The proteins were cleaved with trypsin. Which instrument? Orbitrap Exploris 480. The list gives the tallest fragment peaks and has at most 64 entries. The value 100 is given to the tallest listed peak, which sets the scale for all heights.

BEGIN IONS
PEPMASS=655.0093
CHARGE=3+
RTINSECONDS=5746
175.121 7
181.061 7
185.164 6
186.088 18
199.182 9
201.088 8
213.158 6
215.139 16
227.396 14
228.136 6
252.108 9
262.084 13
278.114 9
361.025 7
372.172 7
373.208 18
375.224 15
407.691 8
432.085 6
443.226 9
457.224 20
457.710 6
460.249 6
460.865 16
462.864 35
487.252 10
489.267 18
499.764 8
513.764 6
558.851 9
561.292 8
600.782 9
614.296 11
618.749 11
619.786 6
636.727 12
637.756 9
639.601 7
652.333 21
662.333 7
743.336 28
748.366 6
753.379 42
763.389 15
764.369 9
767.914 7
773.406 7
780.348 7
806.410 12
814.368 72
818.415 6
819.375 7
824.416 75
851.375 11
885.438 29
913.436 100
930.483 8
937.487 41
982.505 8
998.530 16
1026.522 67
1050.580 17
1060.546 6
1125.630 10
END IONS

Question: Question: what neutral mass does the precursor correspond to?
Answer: In daltons, 1962.006, from (m/z − 1.00728) × 3.

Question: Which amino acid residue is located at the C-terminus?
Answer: Lysine, K.

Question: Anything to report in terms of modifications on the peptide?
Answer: None.

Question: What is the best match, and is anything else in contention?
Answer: AERQEEAVLLATYNLDK
Estimated confidence: 0.99
Lower-ranked matches: none in contention

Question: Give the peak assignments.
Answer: 913.436: b_8, 824.416: y_7, 814.368: b_7, 1026.522: b_9, 753.379: y_6, 937.487: y_8, 885.438: a_8, 743.336: b_6, 652.333: y_5, 457.224: b_8²⁺, 489.267: y_4, 1050.580: y_9, 998.530: a_9, 375.224: y_3, 806.410: y_7-H2O, 614.296: b_5, 278.114: internal-YN, 201.088: b_2, 561.292: b_10-H2O²⁺, 407.691: b_7²⁺, 372.172: b_6²⁺, 460.249: y_8-H2O²⁺, 228.136: internal-NL, 513.764: b_9²⁺, 185.164: internal-VL-CO, 213.158: internal-VL

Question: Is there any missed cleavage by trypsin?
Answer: 1 found, after R3.

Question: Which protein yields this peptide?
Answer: Hydrolase, carbon-nitrogen family protein (SPD_0815, A0A0H2ZR25), residues 251 to 267.

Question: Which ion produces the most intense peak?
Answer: Identity of m/z 913.436: b_8 - the first 8 residues (AERQEEAV), charge 1+.

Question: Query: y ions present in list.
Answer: y3, y4, y5, y6, y7, y8 and y9.